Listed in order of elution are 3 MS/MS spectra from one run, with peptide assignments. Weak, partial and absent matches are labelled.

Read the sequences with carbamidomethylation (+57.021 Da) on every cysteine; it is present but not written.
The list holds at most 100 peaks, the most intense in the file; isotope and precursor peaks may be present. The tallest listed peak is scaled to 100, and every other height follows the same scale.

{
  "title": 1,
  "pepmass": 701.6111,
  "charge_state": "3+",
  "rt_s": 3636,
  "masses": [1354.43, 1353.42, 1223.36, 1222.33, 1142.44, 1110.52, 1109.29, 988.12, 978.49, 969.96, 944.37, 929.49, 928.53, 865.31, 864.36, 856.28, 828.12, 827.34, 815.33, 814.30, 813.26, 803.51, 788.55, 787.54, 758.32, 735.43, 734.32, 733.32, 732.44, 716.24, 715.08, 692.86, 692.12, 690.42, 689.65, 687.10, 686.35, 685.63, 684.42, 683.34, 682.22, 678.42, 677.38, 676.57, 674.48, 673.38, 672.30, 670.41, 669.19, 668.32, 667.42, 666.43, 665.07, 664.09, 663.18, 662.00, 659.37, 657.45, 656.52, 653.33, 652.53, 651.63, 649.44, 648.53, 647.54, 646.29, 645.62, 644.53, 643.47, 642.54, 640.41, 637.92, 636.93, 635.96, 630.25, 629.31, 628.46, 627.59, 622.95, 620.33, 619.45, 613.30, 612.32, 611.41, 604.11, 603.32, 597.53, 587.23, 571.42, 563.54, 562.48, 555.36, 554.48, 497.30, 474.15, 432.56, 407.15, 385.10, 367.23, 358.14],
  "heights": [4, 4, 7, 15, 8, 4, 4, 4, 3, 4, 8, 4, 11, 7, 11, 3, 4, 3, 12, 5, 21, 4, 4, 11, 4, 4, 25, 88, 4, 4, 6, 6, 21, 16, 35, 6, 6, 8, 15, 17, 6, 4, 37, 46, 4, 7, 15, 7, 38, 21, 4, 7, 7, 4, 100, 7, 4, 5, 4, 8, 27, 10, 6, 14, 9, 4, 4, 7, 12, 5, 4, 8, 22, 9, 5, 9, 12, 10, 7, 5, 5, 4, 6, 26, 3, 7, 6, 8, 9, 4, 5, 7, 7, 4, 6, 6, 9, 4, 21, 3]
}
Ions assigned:
ion	m/z
y7	733.32
y7²⁺	367.23
y8	864.36
y14²⁺	787.54
y16²⁺	944.37
b6-H3PO4	666.43
b10-H3PO4²⁺	571.42
b10-H2O²⁺	611.41
b11-H3PO4²⁺	636.93
p-H3PO4³⁺	669.19
Best candidate: QSS(+79.97)FPHCSDLMPSGSEEK (confidence 0.50); else QSSFPHCS(+79.97)DLMPSGSEEK (confidence 0.35); else QS(+79.97)SFPHCSDLMPSGSEEK (confidence 0.10)

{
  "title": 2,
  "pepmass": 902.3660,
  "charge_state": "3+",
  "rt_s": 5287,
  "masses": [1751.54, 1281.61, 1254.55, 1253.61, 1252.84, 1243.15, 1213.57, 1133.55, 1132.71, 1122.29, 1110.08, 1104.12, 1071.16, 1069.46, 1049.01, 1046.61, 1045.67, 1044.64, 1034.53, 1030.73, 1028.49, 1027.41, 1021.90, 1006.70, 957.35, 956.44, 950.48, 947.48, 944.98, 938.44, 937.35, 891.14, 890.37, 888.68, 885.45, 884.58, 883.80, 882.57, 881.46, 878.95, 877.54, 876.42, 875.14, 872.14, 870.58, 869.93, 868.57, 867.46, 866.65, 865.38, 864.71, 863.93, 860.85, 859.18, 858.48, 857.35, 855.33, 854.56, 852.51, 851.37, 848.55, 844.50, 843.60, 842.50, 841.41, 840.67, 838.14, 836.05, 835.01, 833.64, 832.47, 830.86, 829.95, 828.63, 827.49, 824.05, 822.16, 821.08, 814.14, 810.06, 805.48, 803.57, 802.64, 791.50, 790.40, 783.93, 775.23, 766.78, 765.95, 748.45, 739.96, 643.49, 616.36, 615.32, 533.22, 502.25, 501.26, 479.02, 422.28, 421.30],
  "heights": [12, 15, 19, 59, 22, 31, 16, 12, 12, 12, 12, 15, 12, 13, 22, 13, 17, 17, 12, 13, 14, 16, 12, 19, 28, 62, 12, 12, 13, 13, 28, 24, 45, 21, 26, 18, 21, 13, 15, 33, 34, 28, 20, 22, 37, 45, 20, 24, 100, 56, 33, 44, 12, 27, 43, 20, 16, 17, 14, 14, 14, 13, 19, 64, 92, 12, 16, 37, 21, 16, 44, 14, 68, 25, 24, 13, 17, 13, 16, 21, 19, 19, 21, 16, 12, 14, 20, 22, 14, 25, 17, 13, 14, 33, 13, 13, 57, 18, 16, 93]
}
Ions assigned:
ion	m/z
y5	501.26
y6	615.32
y8	841.41
y8²⁺	421.30
y9	956.44
y10	1027.41
y18²⁺	937.35
y19²⁺	1030.73
y20²⁺	1104.12
y21²⁺	1132.71
b8	832.47
b18-H3PO4²⁺	883.80
p-H3PO4³⁺	869.93
y5 iso1	502.25
y6 iso1	616.36
b8 iso1	833.64
y8 iso1	842.50
y9 iso1	957.35
Best candidate: (+42.01)-ASPGSGFWS(+79.97)FGSEDGSADPENPGTAR (confidence 0.60); else (+42.01)-ASPGSGFWSFGS(+79.97)EDGSADPENPGTAR (confidence 0.20); else (+42.01)-ASPGSGFWSFGSEDGS(+79.97)ADPENPGTAR (confidence 0.05)

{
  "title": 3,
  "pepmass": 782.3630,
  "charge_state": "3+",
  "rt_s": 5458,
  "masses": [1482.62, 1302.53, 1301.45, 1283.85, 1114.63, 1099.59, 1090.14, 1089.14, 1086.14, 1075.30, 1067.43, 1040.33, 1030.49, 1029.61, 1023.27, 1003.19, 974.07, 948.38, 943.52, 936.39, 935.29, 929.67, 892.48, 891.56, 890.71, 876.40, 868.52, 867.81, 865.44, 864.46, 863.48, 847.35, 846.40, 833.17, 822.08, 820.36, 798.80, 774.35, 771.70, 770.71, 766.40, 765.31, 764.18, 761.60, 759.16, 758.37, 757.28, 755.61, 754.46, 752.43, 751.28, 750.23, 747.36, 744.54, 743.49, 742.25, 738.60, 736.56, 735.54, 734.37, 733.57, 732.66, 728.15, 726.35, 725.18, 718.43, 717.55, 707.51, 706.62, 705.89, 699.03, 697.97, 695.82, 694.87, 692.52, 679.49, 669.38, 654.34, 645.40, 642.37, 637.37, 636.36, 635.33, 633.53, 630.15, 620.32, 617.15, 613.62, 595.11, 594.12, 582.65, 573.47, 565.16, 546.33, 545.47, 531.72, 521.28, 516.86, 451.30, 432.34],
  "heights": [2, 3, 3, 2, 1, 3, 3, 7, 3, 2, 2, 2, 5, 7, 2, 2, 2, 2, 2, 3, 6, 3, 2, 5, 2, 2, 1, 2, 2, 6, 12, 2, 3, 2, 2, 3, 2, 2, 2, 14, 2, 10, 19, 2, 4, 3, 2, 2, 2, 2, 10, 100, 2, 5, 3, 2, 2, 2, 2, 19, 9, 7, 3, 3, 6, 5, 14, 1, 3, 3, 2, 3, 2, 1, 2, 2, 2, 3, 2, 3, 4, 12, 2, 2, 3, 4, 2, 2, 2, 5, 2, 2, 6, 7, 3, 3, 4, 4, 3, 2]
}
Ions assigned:
ion	m/z
y3	451.30
y4	565.16
y5	636.36
y6	750.23
y7	863.48
y12²⁺	705.89
y15²⁺	876.40
b5	594.12
b7	820.36
b8	935.29
y19-H3PO4²⁺	1067.43
b5 iso1	595.11
y5 iso1	637.37
y6 iso1	751.28
y7 iso1	864.46
b8 iso1	936.39
Best candidate: LTS(+79.97)PDPEDPLSSYINANYIR (confidence 0.80); else LT(+79.97)SPDPEDPLSSYINANYIR (confidence 0.10)

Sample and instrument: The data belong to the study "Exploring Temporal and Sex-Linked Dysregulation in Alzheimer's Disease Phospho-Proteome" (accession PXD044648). Species of origin: Mus musculus. Hippocampus lysed in 2% SDS with protease/phosphatase inhibitors, FASP digestion with LysC/trypsin, C18 desalting, TiO2 phosphopeptide enrichment; 300 ng injected, randomized; NanoAcquity UPLC with Orbitrap Elite LC-MS/MS. Conditions of this sample: material: hippocampus; time: 9 months of age; extract: TiO2-enriched phosphopeptides. Protease for the digest: trypsin. Fragmentation by CID; spectra measured on LTQ Orbitrap Elite. The fragment scans are low resolution (about ±0.5 m/z).